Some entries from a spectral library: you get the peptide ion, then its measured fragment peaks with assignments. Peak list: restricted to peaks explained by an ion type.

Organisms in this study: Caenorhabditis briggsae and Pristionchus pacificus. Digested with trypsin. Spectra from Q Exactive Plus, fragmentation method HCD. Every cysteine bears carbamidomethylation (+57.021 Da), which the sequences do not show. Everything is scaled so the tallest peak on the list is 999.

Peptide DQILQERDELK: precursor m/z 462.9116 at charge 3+
101.071	62	immonium Q
129.103	232	y1-H2O
130.087	171	y1-NH3
147.113	321	y1
199.181	140	int(IL-CO)
216.098	69	a2
226.083	118	b2-H2O
227.066	216	b2-NH3
227.176	46	int(IL)
244.093	544	b2
260.197	268	y2
357.178	48	b3
389.240	56	y3
395.209	141	y6++
450.233	50	y7-H2O++
450.727	133	y7-NH3++
459.239	254	y7++
515.781	999	y8++
572.323	795	y9++
627.838	215	y10-NH3++
917.465	104	y7
Confidence: confident, 99%

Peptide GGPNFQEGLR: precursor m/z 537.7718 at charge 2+
86.097	855	immonium L/I
87.056	65	a2
101.072	72	immonium Q
102.056	63	immonium E
120.081	98	immonium F
175.119	265	y1
184.108	72	a3
212.103	361	b3
269.124	63	int(GPN)
309.120	185	b4-NH3
326.146	84	b4
345.224	221	y3
456.188	99	b5-NH3
456.257	69	y4-H2O
472.234	247	y8-NH3++
473.215	54	b5
474.267	281	y4
480.749	999	y8++
509.260	104	y9++
528.767	64	prec-H2O++
529.261	117	prec-NH3++
602.326	496	y5
749.396	465	y6
846.412	72	y7-NH3
863.439	250	y7
Confidence: confident, 99%